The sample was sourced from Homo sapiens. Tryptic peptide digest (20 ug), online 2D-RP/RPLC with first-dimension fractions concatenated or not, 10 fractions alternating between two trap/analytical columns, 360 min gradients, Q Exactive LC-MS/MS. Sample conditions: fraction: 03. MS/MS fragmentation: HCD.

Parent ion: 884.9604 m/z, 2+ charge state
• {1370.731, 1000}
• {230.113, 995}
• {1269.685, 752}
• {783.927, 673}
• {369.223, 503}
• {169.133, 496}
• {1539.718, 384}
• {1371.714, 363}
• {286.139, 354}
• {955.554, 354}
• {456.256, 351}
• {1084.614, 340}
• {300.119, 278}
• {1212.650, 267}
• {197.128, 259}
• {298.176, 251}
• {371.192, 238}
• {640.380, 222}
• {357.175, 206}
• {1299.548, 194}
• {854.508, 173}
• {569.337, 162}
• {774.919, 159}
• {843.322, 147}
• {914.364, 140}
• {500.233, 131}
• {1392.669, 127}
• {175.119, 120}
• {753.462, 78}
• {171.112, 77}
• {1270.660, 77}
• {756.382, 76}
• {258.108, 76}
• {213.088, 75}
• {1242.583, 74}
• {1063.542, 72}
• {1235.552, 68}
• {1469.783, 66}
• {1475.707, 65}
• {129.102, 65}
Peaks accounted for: 169.133 = internal PV-CO, 175.119 = y1, 197.128 = internal PV, 213.088 = internal DP, 230.113 = internal QE-CO, 258.108 = internal QE, 298.176 = internal PVT, 300.119 = b3, 369.223 = y3, 456.256 = y4, 500.233 = b5, 569.337 = y5, 640.380 = y6, 753.462 = y7, 774.919 = y15-H2O++, 783.927 = y15++, 854.508 = y8, 955.554 = y9, 1084.614 = y10, 1212.650 = y11, 1269.685 = y12, 1370.731 = y13, 1469.783 = y14
Suggested sequence: SDPVTGQETTLALSPPR (confidence 0.99)
Molecular formula: C75H125N21O28
Theoretical neutral mass: 1767.9003 Da
Precursor mass error: +3.4 ppm
Share of listed intensity explained: 74%
Cleavages seen: 14 of 16
Taxon: Homo sapiens
Precursor neutral mass: 1767.906 Da
Residues the ladder does not order: S1-D2